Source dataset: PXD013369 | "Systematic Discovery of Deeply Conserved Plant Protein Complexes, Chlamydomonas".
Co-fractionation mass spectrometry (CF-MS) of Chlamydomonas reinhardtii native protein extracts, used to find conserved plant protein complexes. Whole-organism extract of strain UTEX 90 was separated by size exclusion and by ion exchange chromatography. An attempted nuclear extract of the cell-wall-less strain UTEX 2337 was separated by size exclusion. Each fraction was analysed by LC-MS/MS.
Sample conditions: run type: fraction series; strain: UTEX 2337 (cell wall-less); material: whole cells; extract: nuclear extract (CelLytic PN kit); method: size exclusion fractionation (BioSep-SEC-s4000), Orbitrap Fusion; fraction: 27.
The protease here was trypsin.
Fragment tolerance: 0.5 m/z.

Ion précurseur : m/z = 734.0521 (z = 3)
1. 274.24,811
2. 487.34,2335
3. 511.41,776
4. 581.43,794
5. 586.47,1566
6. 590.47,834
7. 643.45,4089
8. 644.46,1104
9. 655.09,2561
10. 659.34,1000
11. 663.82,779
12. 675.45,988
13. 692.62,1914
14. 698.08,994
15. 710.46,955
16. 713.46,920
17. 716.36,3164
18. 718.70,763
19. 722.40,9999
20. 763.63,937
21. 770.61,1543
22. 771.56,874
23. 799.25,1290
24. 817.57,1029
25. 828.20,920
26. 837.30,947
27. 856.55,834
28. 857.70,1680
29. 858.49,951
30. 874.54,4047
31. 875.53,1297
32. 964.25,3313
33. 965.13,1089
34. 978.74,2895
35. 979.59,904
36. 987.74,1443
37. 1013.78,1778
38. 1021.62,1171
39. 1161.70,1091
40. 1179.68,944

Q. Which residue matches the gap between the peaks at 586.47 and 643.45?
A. Peak-to-peak difference 56.98; matches glycine (G), residue mass 57.02.

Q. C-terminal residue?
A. It is arginine (R).

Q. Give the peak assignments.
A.
643.45 → y6
874.54 → y9 or b8
964.25 → b19 2+
978.74 → y19-H2O 2+
655.09 → b12-H2O 2+ or y13-H2O 2+
487.34 → y4
692.62 → b13 2+
1013.78 → b20 2+
857.70 → b17 2+
586.47 → y5
770.61 → b15-H2O 2+
987.74 → y19 2+
1021.62 → y10 or b9
644.46 → y6 13C
1161.70 → b11-H2O or y12-H2O
817.57 → y8
675.45 → b6
837.30 → y16 2+
1179.68 → y12 or b11
763.63 → y15 2+
828.20 → y16-H2O 2+
713.46 → y7-NH3
590.47 → y12 2+ or b11 2+
856.55 → b8-H2O or y9-H2O
274.24 → y2

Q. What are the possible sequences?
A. LLTAEFAQFGTFGSSGVNVVR
Confidence in the match: 0.99